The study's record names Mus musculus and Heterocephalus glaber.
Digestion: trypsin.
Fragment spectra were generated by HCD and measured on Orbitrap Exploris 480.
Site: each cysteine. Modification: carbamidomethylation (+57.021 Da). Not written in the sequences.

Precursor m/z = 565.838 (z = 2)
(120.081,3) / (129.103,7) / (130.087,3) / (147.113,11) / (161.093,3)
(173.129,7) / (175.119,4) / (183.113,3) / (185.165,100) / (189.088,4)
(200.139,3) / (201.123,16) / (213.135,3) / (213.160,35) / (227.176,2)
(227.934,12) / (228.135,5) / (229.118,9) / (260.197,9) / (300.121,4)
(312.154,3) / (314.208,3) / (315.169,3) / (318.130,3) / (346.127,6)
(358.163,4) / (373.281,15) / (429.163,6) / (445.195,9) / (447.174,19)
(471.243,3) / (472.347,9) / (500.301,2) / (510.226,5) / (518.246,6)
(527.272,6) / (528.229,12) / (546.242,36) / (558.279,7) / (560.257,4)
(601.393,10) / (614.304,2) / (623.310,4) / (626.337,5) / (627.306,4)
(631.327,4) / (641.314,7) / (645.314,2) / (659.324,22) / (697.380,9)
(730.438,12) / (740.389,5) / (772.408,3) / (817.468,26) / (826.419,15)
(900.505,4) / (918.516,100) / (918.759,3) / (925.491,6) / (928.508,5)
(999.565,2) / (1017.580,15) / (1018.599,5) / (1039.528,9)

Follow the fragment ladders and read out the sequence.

The precursor at m/z 565.838 with charge 2+ has a neutral mass of 1129.661 Da.

In the y series, reading runs from the C-terminus and begins at water plus a proton (19.018):
y1 147.113: +128.095 = K
y2 260.197: +113.084 = L/I
y3 373.281: +113.084 = L/I
y4 472.347: +99.066 = V
y5 601.393: +129.046 = E
y6 730.438: +129.045 = E
y7 817.468: +87.030 = S
y8 918.516: +101.048 = T
y9 1017.580: +99.064 = V
The whole peptide (MH+) lies 113.09 above the last y ion, matching L/I

b ladder as read from the N-terminus, with a proton (1.007) as the base:
b2 213.160: +212.153 = maybe L/I + V; order not shown
b3 314.208: +101.048 = T
b? 659.324: +345.116 = a gap that this step does not resolve

IVTSEEVIIK is the matched peptide, and its calculated mass is 1129.659 Da. The masses do not tell L from I, so that choice is not read from the ladders.

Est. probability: 99%
Matched peaks:
  147.113 y1
  260.197 y2
  373.281 y3
  472.347 y4
  601.393 y5
  730.438 y6
  817.468 y7
  918.516 y8
  1017.580 y9
  213.160 b2
  314.208 b3
  659.324 b6
  129.103 y1-H2O
  130.087 y1-NH3
  900.505 y8-H2O
  999.565 y9-H2O
  641.314 b6-H2O
  740.389 b7-H2O
  185.165 a2
  631.327 a6
  161.093 int. TS-CO
  173.129 int. VT-CO
  183.113 int. VT-H2O
  189.088 int. TS
  201.123 int. VT
  227.176 int. II
  229.118 int. EV
  300.121 int. TSE-H2O
  318.130 int. TSE
  346.127 int. SEE
  358.163 int. EEV
  445.195 int. SEEV
  447.174 int. TSEE
  471.243 int. EEVI